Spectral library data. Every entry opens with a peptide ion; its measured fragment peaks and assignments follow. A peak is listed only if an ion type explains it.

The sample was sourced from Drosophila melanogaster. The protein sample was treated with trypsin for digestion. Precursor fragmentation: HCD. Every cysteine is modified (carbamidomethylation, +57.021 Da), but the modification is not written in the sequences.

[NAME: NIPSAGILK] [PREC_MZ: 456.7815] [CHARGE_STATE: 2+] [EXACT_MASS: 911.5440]
         m/z            I          Ion
--------------------------------------
     129.103          502      y1-H2O+
     130.087          192      y1-NH3+
     147.114          376          y1+
     200.140          999          a2+
     228.136          126          b2+
     260.198          153          y2+
     313.152          112    int(PSAG)
     343.217          120         y7++
     373.282           51          y3+
     426.237          158   int(PSAGI)
     539.319           69  int(PSAGIL)
     588.376          131          y6+
     653.370           78          b7+
     685.427          891          y7+
$$$$
Chance of being right: 99%